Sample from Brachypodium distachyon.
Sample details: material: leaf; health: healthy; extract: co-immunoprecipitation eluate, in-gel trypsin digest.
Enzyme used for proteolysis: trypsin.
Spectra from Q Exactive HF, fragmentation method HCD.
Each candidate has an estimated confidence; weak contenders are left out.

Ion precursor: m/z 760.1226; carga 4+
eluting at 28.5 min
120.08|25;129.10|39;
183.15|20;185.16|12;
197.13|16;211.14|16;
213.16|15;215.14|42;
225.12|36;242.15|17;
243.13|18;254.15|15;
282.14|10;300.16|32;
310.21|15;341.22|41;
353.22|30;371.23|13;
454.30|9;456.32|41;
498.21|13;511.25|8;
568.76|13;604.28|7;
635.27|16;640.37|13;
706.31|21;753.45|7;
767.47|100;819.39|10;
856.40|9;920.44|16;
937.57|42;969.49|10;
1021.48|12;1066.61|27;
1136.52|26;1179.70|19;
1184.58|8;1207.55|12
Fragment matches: 498.21 = y3 | 635.27 = y4 | 706.31 = y5 | 819.39 = y6 | 920.44 = y7 | 1021.48 = y8 | 511.25 = y8++ | 1136.52 = y9 | 568.76 = y9++ | 1207.55 = y10 | 604.28 = y10++ | 243.13 = b2 | 300.16 = b3 | 225.12 = b2-H2O | 282.14 = b3-H2O | 215.14 = a2 | 254.15 = int GVP | 310.21 = int VPI | 120.08 = immonium F
Assignment: ELGVPIVMHDYLTGGFTAN(+0.98)TTLAHYC(+57.02)R - 90%
Modified residues: deamidation on N19 and carbamidomethylation on C26
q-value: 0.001
Precursor neutral mass: 3036.461 Da
Order not shown by the fragments: E1-L2, V4-T17, Y25-R27